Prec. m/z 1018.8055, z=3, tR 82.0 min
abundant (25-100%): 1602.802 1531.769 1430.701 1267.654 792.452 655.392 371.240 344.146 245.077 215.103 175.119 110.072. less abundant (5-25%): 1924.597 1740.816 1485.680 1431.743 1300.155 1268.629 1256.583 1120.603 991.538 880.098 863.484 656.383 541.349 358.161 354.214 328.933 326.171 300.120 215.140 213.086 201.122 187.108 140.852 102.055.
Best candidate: VDEISPDIDDTDHATYFEQAHNGIPVR - very high
Molecular formula: C132H196N36O48
Calculated mass: 3053.4003 Da
Precursor error: -1.8 ppm
Cleavages seen: 13 of 26
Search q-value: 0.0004
Source protein: Aspartate carbamoyltransferase (pyrB, A0A558G866)
Position in protein: 266-292
Species: Haloferax volcanii
Measured neutral mass: 3053.395 Da
Residues the ladder does not order: V1-D2, I4-H13, F17-E18, G23-I24, P25-V26
Annotated peaks: 102.055 [Imm-E] | 110.072 [Imm-H] | 175.119 [y1] | 187.108 [a2] | 201.122 [int. IS] | 213.086 [int. PD] | 215.103 [b2] | 245.077 [int. DE] | 300.120 [int. SPD] | 326.171 [int. PDI] | 344.146 [b3] | 354.214 [y3-NH3] | 358.161 [int. DEI] | 371.240 [y3] | 541.349 [y5] | 655.392 [y6] | 792.452 [y7] | 863.484 [y8] | 991.538 [y9] | 1267.654 [y11] | 1430.701 [y12] | 1531.769 [y13] | 1602.802 [y14]

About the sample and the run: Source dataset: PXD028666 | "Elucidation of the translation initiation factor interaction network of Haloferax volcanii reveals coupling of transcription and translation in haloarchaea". Biological source: Haloferax volcanii. Conditions of this sample: material: cytoplasmic extract, nickel affinity eluate; extract: His6-tag co-affinity isolation, tryptic digest. The proteins had been digested by trypsin. The fragmentation method was HCD, and the measurements were made on LTQ Orbitrap Velos.